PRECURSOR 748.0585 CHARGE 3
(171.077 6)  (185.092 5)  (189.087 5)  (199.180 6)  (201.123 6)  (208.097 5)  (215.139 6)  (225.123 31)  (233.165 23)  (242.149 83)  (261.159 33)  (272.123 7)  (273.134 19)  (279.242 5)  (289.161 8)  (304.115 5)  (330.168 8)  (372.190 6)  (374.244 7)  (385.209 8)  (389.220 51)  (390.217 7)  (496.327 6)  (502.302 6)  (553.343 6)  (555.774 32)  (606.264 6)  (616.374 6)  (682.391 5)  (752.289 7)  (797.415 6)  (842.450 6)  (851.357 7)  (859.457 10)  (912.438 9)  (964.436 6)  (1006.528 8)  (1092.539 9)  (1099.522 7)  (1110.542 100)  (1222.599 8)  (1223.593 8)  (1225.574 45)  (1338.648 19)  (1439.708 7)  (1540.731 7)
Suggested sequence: IQFILSTTLDPTDDEGHVLK
Confidence: confident, 99%
Calculated monoisotopic mass: 2241.1529 Da; Mass error: +0.4 ppm; Share of listed intensity explained: 77%; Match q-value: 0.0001; Order not fixed by the main ion series: I1-Q2, L5-S6, P11-T12, H17-K20
Annotated peaks: 171.077 ST-H2O internal, 189.087 ST internal, 201.123 LS internal, 215.139 TL internal, 225.123 b2-NH3, 233.165 FI-CO internal, 242.149 b2, 261.159 FI internal, 330.168 TLD internal, 372.190 b3-NH3, 374.244 FIL internal, 389.220 b3, 496.327 y4, 502.302 b4, 553.343 y5, 555.774 y10 2+, 682.391 y6, 797.415 y7, 912.438 y8, 1092.539 y10-H2O, 1110.542 y10, 1225.574 y11, 1338.648 y12, 1439.708 y13, 1540.731 y14

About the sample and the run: Sample organism: Saccharomyces cerevisiae. Conditions of this sample: strain: BY4741; material: cells; genotype: NAT3-protein A tagged; treatment: bait Nat3p (NatB); extract: IgG affinity purification of translating ribosomes (sel-TRAP). Peptides were produced with trypsin as the protease. Spectra were acquired by HCD fragmentation; the instrument was Q Exactive.